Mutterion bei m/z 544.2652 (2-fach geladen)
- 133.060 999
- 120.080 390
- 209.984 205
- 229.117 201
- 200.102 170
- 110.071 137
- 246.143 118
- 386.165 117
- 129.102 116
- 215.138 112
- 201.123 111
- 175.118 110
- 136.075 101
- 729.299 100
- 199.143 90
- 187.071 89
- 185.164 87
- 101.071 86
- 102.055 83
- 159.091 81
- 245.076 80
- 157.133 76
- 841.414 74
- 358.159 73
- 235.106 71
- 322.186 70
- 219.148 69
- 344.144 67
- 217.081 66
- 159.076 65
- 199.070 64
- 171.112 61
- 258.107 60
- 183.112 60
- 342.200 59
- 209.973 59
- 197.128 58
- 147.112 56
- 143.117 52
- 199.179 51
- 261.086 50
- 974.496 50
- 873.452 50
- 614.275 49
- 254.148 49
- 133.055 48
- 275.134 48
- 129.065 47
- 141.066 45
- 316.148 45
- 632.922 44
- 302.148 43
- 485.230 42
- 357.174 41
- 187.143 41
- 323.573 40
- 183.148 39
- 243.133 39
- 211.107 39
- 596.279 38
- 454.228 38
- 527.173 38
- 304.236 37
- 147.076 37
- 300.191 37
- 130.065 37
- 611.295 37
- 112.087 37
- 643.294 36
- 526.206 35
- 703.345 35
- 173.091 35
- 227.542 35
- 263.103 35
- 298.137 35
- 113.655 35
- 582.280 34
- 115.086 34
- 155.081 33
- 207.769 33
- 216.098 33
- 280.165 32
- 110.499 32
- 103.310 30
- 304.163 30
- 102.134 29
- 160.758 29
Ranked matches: {"ADAQVEDLLN": 0.99}
Formula: C45H74N12O19
Calculated monoisotopic mass: 1086.5193 Da
Precursor error: -3.2 ppm
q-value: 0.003
From protein: Major antigen-like (LOC116302485, A0A6P8ILG1)
Precursor neutral mass: 1086.516 Da
Order not fixed by the main ion series: A1-D2
Interpreted peaks: 101.071: imm(Q), 102.055: imm(E), 133.060: y1, 159.076: a2, 187.071: b2, 229.117: y2-NH3, 246.143: y2, 258.107: b3, 342.200: y3-NH3, 344.144: internal-VED, 357.174: internal-QVE, 358.159: internal-EDL, 386.165: b4, 485.230: b5, 614.275: b6, 729.299: b7

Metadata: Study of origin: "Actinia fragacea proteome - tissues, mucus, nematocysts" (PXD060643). The sample comes from Actinia fragacea. Sample details: extract: SDT buffer protein extract, trypsin digest. The digesting enzyme was trypsin. Instrument = Q Exactive HF; fragmentation = HCD.